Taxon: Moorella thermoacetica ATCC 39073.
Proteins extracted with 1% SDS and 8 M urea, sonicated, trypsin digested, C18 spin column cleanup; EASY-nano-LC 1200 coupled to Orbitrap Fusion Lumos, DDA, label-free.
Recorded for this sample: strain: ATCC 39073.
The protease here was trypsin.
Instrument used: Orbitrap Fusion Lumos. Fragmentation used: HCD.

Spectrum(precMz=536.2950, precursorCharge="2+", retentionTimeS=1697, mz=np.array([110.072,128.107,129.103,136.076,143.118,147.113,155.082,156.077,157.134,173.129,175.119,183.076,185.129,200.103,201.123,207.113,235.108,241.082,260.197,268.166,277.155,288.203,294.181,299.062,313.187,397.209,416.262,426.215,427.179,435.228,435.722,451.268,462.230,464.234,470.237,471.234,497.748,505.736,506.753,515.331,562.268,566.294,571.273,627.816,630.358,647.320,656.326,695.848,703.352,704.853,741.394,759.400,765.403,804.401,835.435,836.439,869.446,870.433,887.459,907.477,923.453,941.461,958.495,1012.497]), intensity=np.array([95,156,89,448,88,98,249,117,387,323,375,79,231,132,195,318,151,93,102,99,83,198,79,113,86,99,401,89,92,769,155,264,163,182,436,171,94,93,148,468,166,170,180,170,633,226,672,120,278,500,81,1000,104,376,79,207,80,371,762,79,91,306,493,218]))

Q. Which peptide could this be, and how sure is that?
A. LAQEDVQIR (firm)

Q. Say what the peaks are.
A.
- 157.134: a2
- 175.119: y1
- 185.129: b2
- 200.103: internal AQ
- 288.203: y2
- 313.187: b3
- 416.262: y3
- 435.228: y7-H2O^2+
- 435.722: y7-NH3^2+
- 471.234: y8-NH3^2+
- 515.331: y4
- 630.358: y5
- 656.326: b6
- 741.394: y6-H2O
- 759.400: y6
- 869.446: y7-H2O
- 870.433: y7-NH3
- 887.459: y7
- 941.461: y8-NH3
- 958.495: y8

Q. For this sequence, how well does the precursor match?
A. The error is +3.2 ppm, given a calculated m/z of 536.2933.

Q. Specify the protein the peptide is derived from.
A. Biotin carboxylase (Moth_1524, Q2RIA6), residues 323 to 331 (not unique: other genes encoding it, 2).

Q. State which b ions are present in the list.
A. b2, b3 and b6.

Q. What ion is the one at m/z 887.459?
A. That's y7 at m/z 887.459, in other words the last 7 residues (QEDVQIR), charge 1+.